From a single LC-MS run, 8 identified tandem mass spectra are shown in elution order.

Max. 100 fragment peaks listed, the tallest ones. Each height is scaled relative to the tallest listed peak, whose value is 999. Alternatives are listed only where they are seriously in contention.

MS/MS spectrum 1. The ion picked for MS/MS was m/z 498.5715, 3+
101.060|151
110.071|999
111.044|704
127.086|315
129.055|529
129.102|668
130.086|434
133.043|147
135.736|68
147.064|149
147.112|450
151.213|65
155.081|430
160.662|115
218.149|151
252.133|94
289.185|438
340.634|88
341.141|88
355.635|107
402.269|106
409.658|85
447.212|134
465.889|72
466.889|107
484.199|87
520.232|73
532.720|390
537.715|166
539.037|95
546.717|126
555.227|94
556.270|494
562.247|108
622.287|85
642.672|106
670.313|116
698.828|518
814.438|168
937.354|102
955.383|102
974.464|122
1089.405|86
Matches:
* PGPMHC(+57.02)SSTHIAAK - confident, 99%
Mods: carbamidomethylation on C6
Molecular formula: C62H100N20O19S2
Monoisotopic mass: 1492.6915 Da
Intensity explained: 66%
Measured neutral mass: 1492.693 Da
Peak identities: 110.071 = imm H, 127.086 = a2, 129.102 = y1-H2O, 130.086 = y1-NH3, 133.043 = imm C(cam), 147.112 = y1, 155.081 = b2, 218.149 = y2, 252.133 = b3, 289.185 = y3, 340.634 = b6²⁺, 402.269 = y4, 447.212 = y12³⁺, 520.232 = b5, 537.715 = b10-H2O²⁺, 546.717 = b10²⁺, 556.270 = y10²⁺, 670.313 = y12²⁺, 698.828 = y13²⁺, 814.438 = y8, 937.354 = b9-H2O, 955.383 = b9, 974.464 = y9

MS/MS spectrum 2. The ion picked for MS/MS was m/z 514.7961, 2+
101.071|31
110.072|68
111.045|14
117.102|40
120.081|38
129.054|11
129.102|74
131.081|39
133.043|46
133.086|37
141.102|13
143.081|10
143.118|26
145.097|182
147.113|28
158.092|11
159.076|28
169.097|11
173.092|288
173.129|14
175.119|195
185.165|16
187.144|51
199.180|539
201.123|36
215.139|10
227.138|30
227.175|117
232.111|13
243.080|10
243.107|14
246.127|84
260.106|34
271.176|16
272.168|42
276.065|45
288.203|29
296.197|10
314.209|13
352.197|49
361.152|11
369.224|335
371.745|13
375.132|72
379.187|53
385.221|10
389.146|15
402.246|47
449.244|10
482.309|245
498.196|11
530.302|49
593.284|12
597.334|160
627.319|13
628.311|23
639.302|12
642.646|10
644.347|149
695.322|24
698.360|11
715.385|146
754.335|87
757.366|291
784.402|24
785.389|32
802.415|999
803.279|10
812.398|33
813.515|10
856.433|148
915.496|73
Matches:
* LLSANQNIR - confident, 99%
Mods: none
Molecular formula: C43H77N15O14
Monoisotopic mass: 1027.5774 Da
Intensity explained: 48%
Measured neutral mass: 1027.578 Da
Peak identities: 101.071 = imm Q, 131.081 = internal SA-CO, 158.092 = y1-NH3, 159.076 = internal SA, 173.129 = internal LS-CO, 175.119 = y1, 199.180 = a2, 201.123 = internal LS, 227.175 = b2, 243.107 = internal NQ, 271.176 = y2-NH3, 288.203 = y2, 296.197 = b3-H2O, 314.209 = b3, 385.221 = y3-NH3, 402.246 = y3, 449.244 = y8-H2O²⁺, 530.302 = y4, 627.319 = y5-NH3, 644.347 = y5, 698.360 = y6-NH3, 715.385 = y6, 784.402 = y7-H2O, 785.389 = y7-NH3, 802.415 = y7, 915.496 = y8

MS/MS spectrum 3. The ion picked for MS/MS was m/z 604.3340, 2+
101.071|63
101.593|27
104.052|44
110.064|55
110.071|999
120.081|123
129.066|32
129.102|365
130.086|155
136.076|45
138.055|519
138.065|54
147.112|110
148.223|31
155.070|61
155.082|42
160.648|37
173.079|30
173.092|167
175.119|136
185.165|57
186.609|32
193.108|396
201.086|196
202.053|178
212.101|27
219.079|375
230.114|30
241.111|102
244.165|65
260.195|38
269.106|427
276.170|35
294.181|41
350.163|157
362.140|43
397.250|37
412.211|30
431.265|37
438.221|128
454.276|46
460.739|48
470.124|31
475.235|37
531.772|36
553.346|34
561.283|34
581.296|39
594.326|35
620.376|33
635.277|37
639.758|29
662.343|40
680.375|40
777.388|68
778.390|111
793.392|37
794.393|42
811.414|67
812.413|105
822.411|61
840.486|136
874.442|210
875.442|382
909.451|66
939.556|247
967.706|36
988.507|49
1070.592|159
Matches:
* HMVSSIVGHLK - confident, 99%
Mods: none
Molecular formula: C53H90N16O14S
Monoisotopic mass: 1206.6543 Da
Intensity explained: 40%
Measured neutral mass: 1206.653 Da
Peak identities: 104.052 = imm M, 110.071 = imm H, 129.102 = y1-H2O, 130.086 = y1-NH3, 147.112 = y1, 241.111 = a2, 260.195 = y2, 269.106 = b2, 350.163 = b3-H2O, 397.250 = y3, 454.276 = y4, 553.346 = y5, 793.392 = b8-H2O, 811.414 = b8, 840.486 = y8, 939.556 = y9, 1070.592 = y10

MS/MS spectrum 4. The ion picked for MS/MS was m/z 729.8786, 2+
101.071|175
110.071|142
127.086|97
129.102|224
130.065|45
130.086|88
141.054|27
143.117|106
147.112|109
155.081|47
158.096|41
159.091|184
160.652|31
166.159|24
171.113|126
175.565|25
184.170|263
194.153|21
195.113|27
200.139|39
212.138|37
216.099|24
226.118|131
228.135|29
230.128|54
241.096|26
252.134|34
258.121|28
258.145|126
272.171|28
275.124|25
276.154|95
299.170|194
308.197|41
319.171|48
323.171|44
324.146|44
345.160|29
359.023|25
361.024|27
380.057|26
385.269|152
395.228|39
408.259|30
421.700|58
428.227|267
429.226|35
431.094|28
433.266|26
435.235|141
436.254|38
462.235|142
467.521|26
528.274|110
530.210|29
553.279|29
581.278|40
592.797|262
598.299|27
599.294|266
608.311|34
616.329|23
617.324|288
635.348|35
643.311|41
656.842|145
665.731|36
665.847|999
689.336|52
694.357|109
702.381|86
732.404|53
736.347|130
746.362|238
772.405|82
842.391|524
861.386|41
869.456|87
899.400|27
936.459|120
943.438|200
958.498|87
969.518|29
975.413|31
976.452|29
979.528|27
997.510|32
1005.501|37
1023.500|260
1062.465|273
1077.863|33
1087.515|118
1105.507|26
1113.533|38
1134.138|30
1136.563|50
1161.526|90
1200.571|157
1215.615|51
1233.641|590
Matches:
* AGPPLSSLHHWEK - confident, 99%
Mods: none
Molecular formula: C67H99N19O18
Monoisotopic mass: 1457.7415 Da
Intensity explained: 51%
Measured neutral mass: 1457.743 Da
Peak identities: 101.071 = a2, 110.071 = imm H, 127.086 = internal GP-CO, 129.102 = y1-H2O, 130.086 = y1-NH3, 147.112 = y1, 155.081 = internal GP, 159.091 = imm W, 195.113 = internal PP, 226.118 = b3, 252.134 = internal GPP, 258.145 = y2-H2O, 275.124 = internal HH, 276.154 = y2, 308.197 = internal PPL, 323.171 = b4, 324.146 = internal HW, 395.228 = internal PPLS, 408.259 = a5, 436.254 = b5, 462.235 = y3, 581.278 = y4-H2O, 599.294 = y4, 608.311 = y10-H2O²⁺, 617.324 = y10²⁺, 635.348 = internal PLSSLH, 656.842 = y11-H2O²⁺, 665.847 = y11²⁺, 694.357 = y12²⁺, 736.347 = y5, 936.459 = y7, 969.518 = a10, 997.510 = b10, 1005.501 = y8-H2O, 1023.500 = y8, 1136.563 = y9, 1215.615 = y10-H2O, 1233.641 = y10

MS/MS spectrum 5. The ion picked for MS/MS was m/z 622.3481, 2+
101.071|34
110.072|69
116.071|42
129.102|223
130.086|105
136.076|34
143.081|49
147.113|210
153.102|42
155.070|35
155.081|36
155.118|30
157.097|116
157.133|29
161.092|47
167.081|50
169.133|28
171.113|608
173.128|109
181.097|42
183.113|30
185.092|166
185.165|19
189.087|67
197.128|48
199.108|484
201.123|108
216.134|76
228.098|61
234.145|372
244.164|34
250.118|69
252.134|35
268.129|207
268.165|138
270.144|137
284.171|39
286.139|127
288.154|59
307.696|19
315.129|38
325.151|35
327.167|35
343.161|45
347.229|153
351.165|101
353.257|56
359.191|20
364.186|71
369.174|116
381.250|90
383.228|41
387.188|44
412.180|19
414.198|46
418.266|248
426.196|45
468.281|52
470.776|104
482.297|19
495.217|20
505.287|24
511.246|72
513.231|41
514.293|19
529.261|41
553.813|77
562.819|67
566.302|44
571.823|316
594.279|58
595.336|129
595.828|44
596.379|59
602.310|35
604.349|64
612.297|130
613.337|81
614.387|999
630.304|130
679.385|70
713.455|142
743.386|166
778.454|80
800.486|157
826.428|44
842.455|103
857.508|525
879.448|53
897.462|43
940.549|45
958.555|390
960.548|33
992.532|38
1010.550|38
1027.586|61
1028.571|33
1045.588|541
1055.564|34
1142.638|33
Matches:
* TPSTGSVPVALSK - confident, 99%
Mods: none
Molecular formula: C54H94N14O19
Monoisotopic mass: 1242.6820 Da
Intensity explained: 78%
Measured neutral mass: 1242.682 Da
Peak identities: 129.102 = y1-H2O, 130.086 = y1-NH3, 147.113 = y1, 157.097 = internal PS-CO, 161.092 = internal ST-CO, 167.081 = internal PS-H2O, 169.133 = internal VP-CO, 171.113 = a2, 173.128 = internal LS-CO, 181.097 = b2-H2O, 183.113 = internal LS-H2O, 185.092 = internal PS, 189.087 = internal ST, 197.128 = internal VP, 199.108 = b2, 201.123 = internal LS, 216.134 = y2-H2O, 234.145 = y2, 268.129 = b3-H2O, 268.165 = internal PVA, 286.139 = b3, 307.696 = y6²⁺, 343.161 = internal PSTG, 347.229 = y3, 359.191 = a4, 369.174 = b4-H2O, 381.250 = internal PVAL, 383.228 = internal SVPV, 387.188 = b4, 418.266 = y4, 426.196 = b5-H2O, 468.281 = internal PVALS, 470.776 = y10-H2O²⁺, 513.231 = b6-H2O, 514.293 = y11-H2O²⁺, 529.261 = internal PSTGSV, 562.819 = y12-H2O²⁺, 571.823 = y12²⁺, 596.379 = y6-H2O, 602.310 = a7, 612.297 = b7-H2O, 613.337 = parent-H2O²⁺, 614.387 = y6, 630.304 = b7, 713.455 = y7, 800.486 = y8, 826.428 = b9, 857.508 = y9, 879.448 = b10-H2O, 897.462 = b10, 940.549 = y10-H2O, 958.555 = y10, 992.532 = b11-H2O, 1010.550 = b11, 1027.586 = y11-H2O, 1045.588 = y11, 1142.638 = y12

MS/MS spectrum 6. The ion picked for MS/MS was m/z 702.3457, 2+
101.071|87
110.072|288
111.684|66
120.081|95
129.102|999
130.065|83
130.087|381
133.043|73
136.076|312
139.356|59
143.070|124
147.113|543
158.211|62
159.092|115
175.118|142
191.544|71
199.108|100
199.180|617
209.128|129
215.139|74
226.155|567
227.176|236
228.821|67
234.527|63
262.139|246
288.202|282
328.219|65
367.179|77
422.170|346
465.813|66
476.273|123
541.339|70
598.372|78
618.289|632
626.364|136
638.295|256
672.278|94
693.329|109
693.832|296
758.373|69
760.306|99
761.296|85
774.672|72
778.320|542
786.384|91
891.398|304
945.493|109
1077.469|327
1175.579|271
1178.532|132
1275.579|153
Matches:
* KPTWIC(+57.02)PVC(+57.02)DK - confident, 99%
Mods: carbamidomethylation on C6 and carbamidomethylation on C9
Molecular formula: C62H98N16O17S2
Monoisotopic mass: 1402.6737 Da
Intensity explained: 64%
Measured neutral mass: 1402.677 Da
Peak identities: 129.102 = y1-H2O, 130.087 = y1-NH3, 133.043 = imm C(cam), 147.113 = y1, 159.092 = imm W, 199.108 = internal PT, 209.128 = b2-NH3, 226.155 = b2, 262.139 = y2, 422.170 = y3, 598.372 = a5, 618.289 = y5, 626.364 = b5, 638.295 = y10²⁺, 693.329 = parent-H2O²⁺, 693.832 = parent-NH3²⁺, 760.306 = y6-H2O, 761.296 = y6-NH3, 778.320 = y6, 786.384 = b6, 891.398 = y7, 1077.469 = y8, 1178.532 = y9, 1275.579 = y10

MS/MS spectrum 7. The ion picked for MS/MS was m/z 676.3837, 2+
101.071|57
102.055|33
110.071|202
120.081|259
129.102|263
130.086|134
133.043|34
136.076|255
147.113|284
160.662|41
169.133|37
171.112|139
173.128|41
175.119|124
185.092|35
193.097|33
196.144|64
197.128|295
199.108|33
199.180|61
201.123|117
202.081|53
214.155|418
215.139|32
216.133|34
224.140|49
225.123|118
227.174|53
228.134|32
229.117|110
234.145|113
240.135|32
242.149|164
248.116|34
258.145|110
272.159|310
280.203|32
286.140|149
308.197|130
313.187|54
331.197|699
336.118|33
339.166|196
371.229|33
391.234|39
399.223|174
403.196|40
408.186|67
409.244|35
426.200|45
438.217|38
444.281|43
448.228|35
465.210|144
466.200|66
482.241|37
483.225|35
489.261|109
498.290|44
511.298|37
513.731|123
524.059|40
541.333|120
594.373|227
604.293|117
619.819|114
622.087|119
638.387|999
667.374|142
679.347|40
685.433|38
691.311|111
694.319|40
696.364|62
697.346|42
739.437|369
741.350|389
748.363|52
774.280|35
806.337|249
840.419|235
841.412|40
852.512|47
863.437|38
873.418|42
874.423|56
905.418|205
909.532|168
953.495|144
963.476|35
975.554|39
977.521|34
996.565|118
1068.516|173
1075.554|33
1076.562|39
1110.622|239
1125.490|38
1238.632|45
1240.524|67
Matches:
* QLNSGITPPLPSK - confident, 99%
Mods: none
Molecular formula: C60H102N16O19
Monoisotopic mass: 1350.7507 Da
Intensity explained: 52%
Measured neutral mass: 1350.753 Da
Peak identities: 101.071 = a1, 129.102 = y1-H2O, 130.086 = y1-NH3, 147.113 = y1, 185.092 = internal PS, 197.128 = internal IT-H2O, 199.108 = internal TP, 202.081 = internal NS, 214.155 = a2, 215.139 = internal IT, 216.133 = y2-H2O, 224.140 = b2-H2O, 225.123 = b2-NH3, 228.134 = internal LN, 234.145 = y2, 240.135 = internal SGI-H2O, 242.149 = b2, 258.145 = internal SGI, 272.159 = internal GIT, 308.197 = internal PPL, 313.187 = y3-H2O, 331.197 = y3, 339.166 = b3-NH3, 409.244 = internal ITPP, 426.200 = b4-NH3, 444.281 = y4, 482.241 = b5-H2O, 483.225 = b5-NH3, 541.333 = y5, 638.387 = y6, 667.374 = parent-H2O²⁺, 696.364 = b7-H2O, 697.346 = b7-NH3, 739.437 = y7, 852.512 = y8, 909.532 = y9, 996.565 = y10, 1110.622 = y11
Further peaks fit a co-eluting peptide: IGIDLVHDNVEK, 2+, precursor 676.36. Ions: 171.112 = b2, 399.223 = b4, 604.293 = y5, 741.350 = y6, 840.419 = y7, 1238.632 = y11

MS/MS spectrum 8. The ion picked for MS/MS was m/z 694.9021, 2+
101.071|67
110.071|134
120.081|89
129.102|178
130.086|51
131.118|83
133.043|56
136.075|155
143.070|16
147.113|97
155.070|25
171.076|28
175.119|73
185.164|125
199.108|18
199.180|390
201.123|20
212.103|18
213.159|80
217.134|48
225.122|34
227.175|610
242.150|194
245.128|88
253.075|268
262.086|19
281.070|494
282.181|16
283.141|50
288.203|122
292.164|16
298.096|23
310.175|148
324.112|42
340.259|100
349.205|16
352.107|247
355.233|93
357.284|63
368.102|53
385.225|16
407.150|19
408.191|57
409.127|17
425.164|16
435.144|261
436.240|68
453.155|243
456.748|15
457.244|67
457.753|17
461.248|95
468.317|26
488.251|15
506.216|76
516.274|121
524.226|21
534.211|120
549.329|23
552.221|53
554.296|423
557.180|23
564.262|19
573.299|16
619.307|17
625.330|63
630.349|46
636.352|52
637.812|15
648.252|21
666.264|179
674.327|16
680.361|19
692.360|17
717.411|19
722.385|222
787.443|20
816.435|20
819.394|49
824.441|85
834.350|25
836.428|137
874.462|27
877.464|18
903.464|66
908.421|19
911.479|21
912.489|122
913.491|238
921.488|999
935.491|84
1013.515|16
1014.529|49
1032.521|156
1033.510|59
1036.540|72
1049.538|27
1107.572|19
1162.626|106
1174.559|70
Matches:
* ILLQPTSSISTTK - confident, 99%
Mods: none
Molecular formula: C61H109N15O21
Monoisotopic mass: 1387.7922 Da
Intensity explained: 36%
Measured neutral mass: 1387.790 Da
Peak identities: 101.071 = imm Q, 129.102 = y1-H2O, 130.086 = y1-NH3, 147.113 = y1, 199.180 = a2, 227.175 = b2, 340.259 = b3, 349.205 = y3, 355.233 = internal LLQ, 436.240 = y4, 461.248 = y9²⁺, 468.317 = b4, 516.274 = y10-H2O²⁺, 549.329 = y5, 573.299 = y11-NH3²⁺, 636.352 = y6, 824.441 = y8, 921.488 = y9, 1032.521 = y10-NH3, 1049.538 = y10, 1162.626 = y11

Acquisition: Sample from Homo sapiens. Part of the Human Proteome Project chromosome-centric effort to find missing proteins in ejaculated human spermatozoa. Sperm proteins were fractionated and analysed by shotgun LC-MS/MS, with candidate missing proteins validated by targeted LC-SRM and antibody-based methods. Sample conditions: material: ejaculated spermatozoa. Proteolysis was carried out with trypsin. Fragmentation was done with HCD.